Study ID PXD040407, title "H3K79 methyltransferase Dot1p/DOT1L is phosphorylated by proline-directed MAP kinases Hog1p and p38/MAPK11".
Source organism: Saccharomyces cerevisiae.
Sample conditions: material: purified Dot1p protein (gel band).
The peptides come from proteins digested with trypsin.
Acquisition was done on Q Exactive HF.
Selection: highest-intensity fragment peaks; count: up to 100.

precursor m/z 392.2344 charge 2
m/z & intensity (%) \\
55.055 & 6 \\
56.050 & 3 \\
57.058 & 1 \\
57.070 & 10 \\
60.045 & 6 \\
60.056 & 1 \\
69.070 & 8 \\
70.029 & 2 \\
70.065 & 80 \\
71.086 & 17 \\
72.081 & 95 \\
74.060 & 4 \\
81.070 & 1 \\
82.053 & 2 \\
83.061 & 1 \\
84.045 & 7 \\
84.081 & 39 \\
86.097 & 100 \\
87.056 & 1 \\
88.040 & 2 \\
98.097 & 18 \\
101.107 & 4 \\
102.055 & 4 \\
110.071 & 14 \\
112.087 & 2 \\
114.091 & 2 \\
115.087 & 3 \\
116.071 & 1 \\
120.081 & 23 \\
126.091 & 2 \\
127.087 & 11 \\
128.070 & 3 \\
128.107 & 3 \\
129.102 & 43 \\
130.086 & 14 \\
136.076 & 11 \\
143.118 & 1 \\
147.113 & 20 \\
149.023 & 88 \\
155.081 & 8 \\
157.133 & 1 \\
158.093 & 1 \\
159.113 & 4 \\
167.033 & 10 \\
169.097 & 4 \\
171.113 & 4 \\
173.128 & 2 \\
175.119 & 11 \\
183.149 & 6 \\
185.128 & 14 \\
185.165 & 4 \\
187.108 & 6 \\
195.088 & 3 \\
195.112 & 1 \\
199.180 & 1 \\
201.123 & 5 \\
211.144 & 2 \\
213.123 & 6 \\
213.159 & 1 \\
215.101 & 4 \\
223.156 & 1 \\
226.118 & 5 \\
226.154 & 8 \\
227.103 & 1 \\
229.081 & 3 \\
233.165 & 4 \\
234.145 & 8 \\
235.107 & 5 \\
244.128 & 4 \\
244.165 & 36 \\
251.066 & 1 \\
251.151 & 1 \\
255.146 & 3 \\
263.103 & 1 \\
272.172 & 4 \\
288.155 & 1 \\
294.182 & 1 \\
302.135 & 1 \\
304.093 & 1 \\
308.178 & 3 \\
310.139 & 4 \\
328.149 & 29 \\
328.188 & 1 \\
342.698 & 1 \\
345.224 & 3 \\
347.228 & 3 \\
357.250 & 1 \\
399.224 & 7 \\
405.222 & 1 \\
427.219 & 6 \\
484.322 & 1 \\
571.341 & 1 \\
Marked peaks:
| m/z | ion |
|---|---|
| 147.113 | y1+ |
| 244.165 | y2+ |
| 357.250 | y3+ |
| 571.341 | y5+ |
| 126.091 | b1+ |
| 213.123 | b2+ |
| 328.149 | b3+ |
| 427.219 | b4+ |
| 129.102 | y1-H2O+ |
| 130.086 | y1-NH3+ |
| 226.154 | y2-H2O+ |
| 195.112 | b2-H2O+ |
| 310.139 | b3-H2O+ |
| 98.097 | a1+ |
| 185.128 | a2+ |
| 399.224 | a4+ |
| 183.149 | int(LP-CO) |
| 185.165 | int(VL-CO) |
| 187.108 | int(DV-CO) |
| 211.144 | int(LP) |
| 213.159 | int(VL) |
| 215.101 | int(DV) |
| 302.135 | int(SDV) |
| 328.188 | int(DVL) |
| 60.045 | immonium S |
| 70.065 | immonium P |
| 72.081 | immonium V |
| 84.081 | immonium K-NH3 |
| 86.097 | immonium L/I |
| 88.040 | immonium D |
| 101.107 | immonium K |
Top hit: [+26.0157]-VSDVLPK, probability 90%
Theoretical neutral mass: 782.4538 Da; Intensity explained: 62%; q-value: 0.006; Protein: Cell division control protein 24 (CDC24, P11433); Protein positions: 728-734; Residues whose order the peaks leave open: none